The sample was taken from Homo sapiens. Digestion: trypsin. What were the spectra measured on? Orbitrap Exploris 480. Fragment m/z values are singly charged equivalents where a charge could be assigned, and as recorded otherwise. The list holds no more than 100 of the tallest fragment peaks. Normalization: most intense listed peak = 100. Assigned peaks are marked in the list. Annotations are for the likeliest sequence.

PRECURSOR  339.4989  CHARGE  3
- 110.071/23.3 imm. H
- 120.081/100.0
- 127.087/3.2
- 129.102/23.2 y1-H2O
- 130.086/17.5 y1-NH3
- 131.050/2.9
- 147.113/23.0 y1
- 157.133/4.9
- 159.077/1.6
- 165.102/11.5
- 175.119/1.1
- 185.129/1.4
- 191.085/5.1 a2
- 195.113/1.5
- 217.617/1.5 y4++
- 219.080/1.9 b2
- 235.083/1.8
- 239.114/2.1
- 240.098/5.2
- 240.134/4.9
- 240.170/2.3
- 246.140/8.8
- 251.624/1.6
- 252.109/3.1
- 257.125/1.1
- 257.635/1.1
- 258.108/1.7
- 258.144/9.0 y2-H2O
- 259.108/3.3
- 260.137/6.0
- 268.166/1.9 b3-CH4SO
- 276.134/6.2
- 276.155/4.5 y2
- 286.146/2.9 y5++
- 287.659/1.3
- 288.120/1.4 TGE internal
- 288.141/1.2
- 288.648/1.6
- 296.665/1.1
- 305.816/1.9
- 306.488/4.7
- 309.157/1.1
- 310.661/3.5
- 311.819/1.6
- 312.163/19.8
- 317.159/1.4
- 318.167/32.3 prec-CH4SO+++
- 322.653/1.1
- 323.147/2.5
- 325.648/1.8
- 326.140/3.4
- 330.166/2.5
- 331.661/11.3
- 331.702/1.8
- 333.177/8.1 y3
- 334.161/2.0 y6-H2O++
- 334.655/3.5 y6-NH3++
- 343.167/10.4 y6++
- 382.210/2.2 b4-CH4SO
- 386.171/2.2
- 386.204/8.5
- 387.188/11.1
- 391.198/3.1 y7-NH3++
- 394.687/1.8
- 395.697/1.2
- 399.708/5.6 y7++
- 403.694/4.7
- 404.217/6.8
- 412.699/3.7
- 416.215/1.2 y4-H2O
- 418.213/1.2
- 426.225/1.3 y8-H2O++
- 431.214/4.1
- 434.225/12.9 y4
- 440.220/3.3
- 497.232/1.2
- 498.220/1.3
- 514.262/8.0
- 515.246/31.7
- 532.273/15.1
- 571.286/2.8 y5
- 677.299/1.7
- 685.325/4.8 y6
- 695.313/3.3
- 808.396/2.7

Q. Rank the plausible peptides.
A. {"M[Oxidation]AINHTGEK": "confident, 99%"}

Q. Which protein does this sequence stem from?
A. Serine-protein kinase ATM (ATM, Q13315), residues 1657 to 1665.

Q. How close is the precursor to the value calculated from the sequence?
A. m/z (calc) = 339.4992; error = -0.8 ppm.